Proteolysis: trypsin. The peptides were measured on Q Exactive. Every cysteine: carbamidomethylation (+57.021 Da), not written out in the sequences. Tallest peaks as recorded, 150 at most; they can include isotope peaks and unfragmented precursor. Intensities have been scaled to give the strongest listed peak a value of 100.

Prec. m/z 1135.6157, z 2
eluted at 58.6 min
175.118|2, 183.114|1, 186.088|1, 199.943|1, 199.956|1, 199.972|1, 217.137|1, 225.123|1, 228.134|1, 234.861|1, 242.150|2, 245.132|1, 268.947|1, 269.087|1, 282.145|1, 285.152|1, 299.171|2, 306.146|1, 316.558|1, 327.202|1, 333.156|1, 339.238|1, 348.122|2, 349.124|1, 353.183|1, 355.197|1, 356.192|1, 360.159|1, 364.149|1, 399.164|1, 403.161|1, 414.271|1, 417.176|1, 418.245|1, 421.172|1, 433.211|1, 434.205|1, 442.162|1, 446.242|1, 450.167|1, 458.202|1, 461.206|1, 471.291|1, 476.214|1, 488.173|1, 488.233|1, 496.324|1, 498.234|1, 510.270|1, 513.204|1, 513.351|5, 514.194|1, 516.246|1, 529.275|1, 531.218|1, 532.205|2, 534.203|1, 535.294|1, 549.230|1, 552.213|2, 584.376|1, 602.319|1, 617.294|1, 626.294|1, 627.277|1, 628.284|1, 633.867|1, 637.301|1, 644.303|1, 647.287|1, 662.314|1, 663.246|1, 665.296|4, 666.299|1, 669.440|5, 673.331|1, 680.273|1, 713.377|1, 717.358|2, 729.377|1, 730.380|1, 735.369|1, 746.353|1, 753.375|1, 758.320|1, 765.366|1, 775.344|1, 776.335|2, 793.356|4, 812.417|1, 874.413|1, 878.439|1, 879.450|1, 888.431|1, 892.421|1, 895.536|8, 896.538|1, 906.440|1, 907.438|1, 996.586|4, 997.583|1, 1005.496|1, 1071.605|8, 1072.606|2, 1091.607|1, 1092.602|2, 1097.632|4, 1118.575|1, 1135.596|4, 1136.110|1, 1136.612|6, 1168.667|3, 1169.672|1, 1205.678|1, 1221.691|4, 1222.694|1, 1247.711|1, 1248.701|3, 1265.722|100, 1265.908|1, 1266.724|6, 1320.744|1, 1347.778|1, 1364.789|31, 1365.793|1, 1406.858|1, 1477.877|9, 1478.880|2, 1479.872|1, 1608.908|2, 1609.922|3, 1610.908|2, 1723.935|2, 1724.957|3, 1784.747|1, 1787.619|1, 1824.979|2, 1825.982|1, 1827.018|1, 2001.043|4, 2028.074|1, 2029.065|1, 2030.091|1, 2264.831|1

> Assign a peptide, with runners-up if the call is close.
LQGFTDMIVPATTPEGVPIKR
Match probability: 0.99

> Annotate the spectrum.
m/z 175.118: y1
m/z 186.088: internal QG
m/z 217.137: internal MI-28
m/z 225.123: b2-17
m/z 242.150: b2
m/z 245.132: internal MI
m/z 282.145: b3-17
m/z 299.171: b3
m/z 306.146: internal GFT
m/z 333.156: internal QGF
m/z 339.238: internal PIK
m/z 348.122: internal TDM
m/z 349.124: internal TDM iso1
m/z 360.159: internal DMI
m/z 364.149: internal FTD
m/z 418.245: a4
m/z 421.172: internal GFTD
m/z 434.205: internal QGFT
m/z 446.242: b4
m/z 461.206: internal TDMI
m/z 496.324: y4-17
m/z 513.351: y4
m/z 529.275: b5-18
m/z 644.303: b6-18
m/z 662.314: b6
m/z 669.440: y6
m/z 775.344: b7-18
m/z 776.335: b7-17
m/z 793.356: b7
m/z 878.439: a8
m/z 879.450: a8 iso1
m/z 888.431: b8-18
m/z 895.536: y8
m/z 896.538: y8 iso1
m/z 906.440: b8
m/z 907.438: b8 iso1
m/z 996.586: y9
m/z 997.583: y9 iso1
m/z 1097.632: y10
m/z 1168.667: y11
m/z 1169.672: y11 iso1
m/z 1247.711: y12-18
m/z 1248.701: y12-17
m/z 1265.722: y12
m/z 1266.724: y12 iso1
m/z 1364.789: y13
m/z 1365.793: y13 iso1
m/z 1477.877: y14
m/z 1478.880: y14 iso1
m/z 1479.872: y14 iso2
m/z 1608.908: y15
m/z 1609.922: y15 iso1
m/z 1723.935: y16
m/z 1824.979: y17
m/z 1825.982: y17 iso1
m/z 2029.065: y19

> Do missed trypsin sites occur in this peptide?
The count is 1, after K20.